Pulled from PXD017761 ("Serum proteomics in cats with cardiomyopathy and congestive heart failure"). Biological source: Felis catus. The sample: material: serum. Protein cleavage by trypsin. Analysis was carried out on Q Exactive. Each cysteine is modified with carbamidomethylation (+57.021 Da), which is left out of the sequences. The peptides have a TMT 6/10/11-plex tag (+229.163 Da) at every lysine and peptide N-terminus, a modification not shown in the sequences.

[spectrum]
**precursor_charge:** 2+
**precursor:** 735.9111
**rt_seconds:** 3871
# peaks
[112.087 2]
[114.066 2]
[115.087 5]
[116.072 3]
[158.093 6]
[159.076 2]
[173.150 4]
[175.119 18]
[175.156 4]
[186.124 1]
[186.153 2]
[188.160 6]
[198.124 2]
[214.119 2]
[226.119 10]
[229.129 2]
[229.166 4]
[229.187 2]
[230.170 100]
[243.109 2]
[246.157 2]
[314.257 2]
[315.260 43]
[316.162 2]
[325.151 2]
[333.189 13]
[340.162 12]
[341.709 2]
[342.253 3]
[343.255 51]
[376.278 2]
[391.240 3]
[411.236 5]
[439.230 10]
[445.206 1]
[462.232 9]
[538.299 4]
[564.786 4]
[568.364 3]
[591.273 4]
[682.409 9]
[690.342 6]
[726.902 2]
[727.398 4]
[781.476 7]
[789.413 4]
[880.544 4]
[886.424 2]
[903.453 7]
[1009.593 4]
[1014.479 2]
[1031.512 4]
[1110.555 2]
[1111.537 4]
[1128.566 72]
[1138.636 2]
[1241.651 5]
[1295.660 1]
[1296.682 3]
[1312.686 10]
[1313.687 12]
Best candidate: LPQNVVEESAR, very high
Matched intensity: 84% | Bonds covered: 10 of 10 | Protein: Alpha-2-macroglobulin (A2M, A0ABI7YCN6) | Species: Felis catus | Precursor neutral mass: 1469.808 Da
Fragment matches: 175.119 = y(1); 246.157 = y(2); 333.189 = y(3); 462.232 = y(4); 591.273 = y(5); 690.342 = y(6); 789.413 = y(7); 903.453 = y(8); 1031.512 = y(9); 1128.566 = y(10); 564.786 = y(10)^2; 343.255 = b(1); 568.364 = b(3); 682.409 = b(4); 781.476 = b(5); 880.544 = b(6); 1009.593 = b(7); 1138.636 = b(8); 158.093 = y(1)-NH3; 229.129 = y(2)-NH3; 316.162 = y(3)-NH3; 445.206 = y(4)-NH3; 886.424 = y(8)-NH3; 1014.479 = y(9)-NH3; 1110.555 = y(10)-H2O; 1111.537 = y(10)-NH3; 315.260 = a(1); 726.902 = precursor-H2O^2; 727.398 = precursor-NH3^2; 159.076 = internal SA; 186.124 = internal NV-CO; 198.124 = internal PQ-CO; 214.119 = internal NV; 226.119 = internal PQ; 243.109 = internal QN; 340.162 = internal PQN; 439.230 = internal PQNV; 538.299 = internal PQNVV; 112.087 = immonium R-NH3; 230.170 = tag ion